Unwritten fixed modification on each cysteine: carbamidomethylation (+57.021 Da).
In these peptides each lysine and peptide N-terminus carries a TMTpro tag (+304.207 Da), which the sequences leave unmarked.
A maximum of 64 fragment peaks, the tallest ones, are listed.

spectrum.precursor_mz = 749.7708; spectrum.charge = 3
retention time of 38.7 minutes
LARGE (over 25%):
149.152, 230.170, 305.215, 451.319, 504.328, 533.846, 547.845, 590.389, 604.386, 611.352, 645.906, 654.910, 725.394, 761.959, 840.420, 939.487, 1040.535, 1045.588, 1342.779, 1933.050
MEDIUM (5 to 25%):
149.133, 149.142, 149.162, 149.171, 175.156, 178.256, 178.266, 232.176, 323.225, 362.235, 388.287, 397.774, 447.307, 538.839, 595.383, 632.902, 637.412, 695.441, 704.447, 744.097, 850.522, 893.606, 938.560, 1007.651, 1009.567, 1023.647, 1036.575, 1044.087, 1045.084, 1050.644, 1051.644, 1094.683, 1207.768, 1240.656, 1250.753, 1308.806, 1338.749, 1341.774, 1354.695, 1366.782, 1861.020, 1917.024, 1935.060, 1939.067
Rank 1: GKVNSITVDNCK (very high, 99%)
Mods: only the fixed ones
Error: +1.4 ppm
Explained intensity: 51%
Protein: Adenylyl cyclase-associated protein 2 (Cap2, Q9CYT6)
Residues: 367-378
Taxon: Mus musculus
Neutral mass: 2246.291 Da
Stretches of unproven order: none
Peak annotations: y3 725.394; y1 451.319; y4 840.420; y6 1040.535; b5++ 547.845; whole tag 305.215; b7++ 654.910; b6++ 604.386; y2 611.352; b4++ 504.328; y5 939.487; b9++ 761.959; b7-H2O++ 645.906; precursor-NH3+++ 744.097; b5 1094.683; b4 1007.651; b3++ 447.307; b8-H2O++ 695.441; b3 893.606; y9 1354.695; b5-H2O++ 538.839; y8 1240.656; b6 1207.768; b7 1308.806; b8++ 704.447; b1 362.235; b2++ 397.774; b6-H2O++ 595.383

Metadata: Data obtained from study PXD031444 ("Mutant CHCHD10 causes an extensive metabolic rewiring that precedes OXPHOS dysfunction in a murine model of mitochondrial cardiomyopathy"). In terms of species, the sample is from Mus musculus. Conditions of this sample: material: heart. The sample was digested using trypsin. Precursors were fragmented using HCD; instrument: Orbitrap Fusion Lumos.